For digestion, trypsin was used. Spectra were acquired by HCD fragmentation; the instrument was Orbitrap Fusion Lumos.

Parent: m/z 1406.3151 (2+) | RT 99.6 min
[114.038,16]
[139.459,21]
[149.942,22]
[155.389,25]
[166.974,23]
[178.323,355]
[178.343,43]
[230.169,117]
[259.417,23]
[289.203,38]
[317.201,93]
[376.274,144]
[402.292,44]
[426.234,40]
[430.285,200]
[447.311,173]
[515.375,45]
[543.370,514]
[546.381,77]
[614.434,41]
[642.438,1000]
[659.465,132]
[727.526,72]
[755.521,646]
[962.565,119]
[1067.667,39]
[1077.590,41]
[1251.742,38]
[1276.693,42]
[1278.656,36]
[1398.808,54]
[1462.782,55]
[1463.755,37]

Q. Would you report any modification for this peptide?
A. Yes, report a TMT 6/10/11-plex tag on the N-terminus and a TMT 6/10/11-plex tag on K23.

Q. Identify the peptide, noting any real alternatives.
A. [TMT6plex]-SLLVIPNTLAVNAAQDSTDLVAK[TMT6plex] - 0.99

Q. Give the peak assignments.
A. [(230.169, "whole tag"), (289.203, "a1"), (317.201, "b1"), (376.274, "y1"), (402.292, "a2"), (426.234, "int IPNT"), (430.285, "b2"), (447.311, "y2"), (515.375, "a3"), (543.370, "b3"), (546.381, "y3"), (642.438, "b4"), (659.465, "y4"), (727.526, "a5"), (755.521, "b5"), (962.565, "y7"), (1067.667, "b8"), (1077.590, "y8"), (1276.693, "y10")]